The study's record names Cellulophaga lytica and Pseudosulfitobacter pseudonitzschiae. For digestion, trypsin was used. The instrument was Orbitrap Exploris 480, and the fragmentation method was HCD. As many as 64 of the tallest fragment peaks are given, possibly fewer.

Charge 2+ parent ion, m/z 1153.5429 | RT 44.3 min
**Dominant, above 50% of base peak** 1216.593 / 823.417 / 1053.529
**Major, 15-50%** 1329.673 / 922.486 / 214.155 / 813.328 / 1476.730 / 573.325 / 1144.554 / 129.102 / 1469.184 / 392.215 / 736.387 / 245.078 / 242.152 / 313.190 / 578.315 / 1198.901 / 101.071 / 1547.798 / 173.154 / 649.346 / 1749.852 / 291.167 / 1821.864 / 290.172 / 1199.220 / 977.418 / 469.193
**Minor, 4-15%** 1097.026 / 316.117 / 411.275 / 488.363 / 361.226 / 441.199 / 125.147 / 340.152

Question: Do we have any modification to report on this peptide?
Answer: No modification to report.

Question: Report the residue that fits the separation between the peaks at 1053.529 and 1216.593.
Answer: Between the peaks lies a gap of 163.064, matching tyrosine (Y), for which the residue mass is 163.063.

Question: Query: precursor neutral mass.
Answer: 2305.071 Da, i.e. (m/z − 1.00728) × 2.

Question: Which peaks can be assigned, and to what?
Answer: y3 +GSK 291.167 | y4 +T 392.215 | y6 +SV 578.315 | y7 +A 649.346 | y8 +S 736.387 | y9 +S 823.417 | y10 +V 922.486 | y11 +M 1053.529 | y12 +Y 1216.593 | y13 +I 1329.673 | y14 +F 1476.730 | y15 +A 1547.798 | y17 +SD 1749.852 | b2 +QI 242.152 | b9 977.418 | y1-H2O 129.102 | b3-NH3 340.152 | b4-NH3 469.193 | b8-NH3 813.328 | a1 101.071 | a2 214.155 | p-H2O^2+ 1144.554 | internal DE 245.078 | internal DEA 316.117

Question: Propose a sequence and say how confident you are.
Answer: QIDEASDAFIYMVSSASVTGSK
Probability correct: 0.90
Other candidates: none found

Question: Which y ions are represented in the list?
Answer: y3, y4, y6, y7, y8, y9, y10, y11, y12, y13, y14, y15 and y17.

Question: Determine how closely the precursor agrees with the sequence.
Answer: The mass error is -3.1 ppm, as the calculated m/z is 1153.5465.